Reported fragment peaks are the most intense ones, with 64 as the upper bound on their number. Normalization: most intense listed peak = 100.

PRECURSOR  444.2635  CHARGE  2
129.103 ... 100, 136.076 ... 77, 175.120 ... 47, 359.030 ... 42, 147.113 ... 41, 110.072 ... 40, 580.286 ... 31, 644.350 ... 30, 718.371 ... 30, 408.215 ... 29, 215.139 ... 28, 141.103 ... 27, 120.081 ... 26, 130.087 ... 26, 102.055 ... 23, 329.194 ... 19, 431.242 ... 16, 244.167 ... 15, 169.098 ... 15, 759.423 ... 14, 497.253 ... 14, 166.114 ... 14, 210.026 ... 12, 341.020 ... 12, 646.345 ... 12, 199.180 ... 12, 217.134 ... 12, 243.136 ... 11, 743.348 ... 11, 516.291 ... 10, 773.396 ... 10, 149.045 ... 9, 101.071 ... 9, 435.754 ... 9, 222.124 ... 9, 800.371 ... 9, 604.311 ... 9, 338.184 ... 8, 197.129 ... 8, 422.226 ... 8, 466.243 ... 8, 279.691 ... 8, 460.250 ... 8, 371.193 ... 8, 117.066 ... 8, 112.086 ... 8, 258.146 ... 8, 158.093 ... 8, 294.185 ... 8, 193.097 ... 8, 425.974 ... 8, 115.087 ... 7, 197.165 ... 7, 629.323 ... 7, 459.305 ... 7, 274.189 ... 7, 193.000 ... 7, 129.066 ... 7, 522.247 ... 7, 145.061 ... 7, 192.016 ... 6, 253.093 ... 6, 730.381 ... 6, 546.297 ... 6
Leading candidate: KIQELEK
Assignment confidence: 0.90
Lower-ranked matches: none
Mods: none
Precursor mass error: +0.1 ppm
Share of listed intensity explained: 24%
Residues the ladder does not order: Q3-E6
Peak labels: 147.11: y1 | 646.35: y5 | 759.42: y6 | 129.10: y1-H2O | 130.09: y1-NH3 | 258.15: y2-H2O | 629.32: y5-NH3 | 435.75: prec-NH3++ | 101.07: immonium Q | 102.06: immonium E
Probably co-isolated: SGYNQYR (2+), giving 145.06: b2 | 175.12: y1 | 338.18: y2 | 466.24: y3 | 580.29: y4 | 743.35: y5 | 800.37: y6

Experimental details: The biological source of the sample is Bombyx mori. Experimental condition: material: whole animal; time: pupa, day 3 post-pupation; stage: pupa. Protease: trypsin. For these measurements the instrument was Orbitrap Exploris 480 and fragmentation was done by HCD.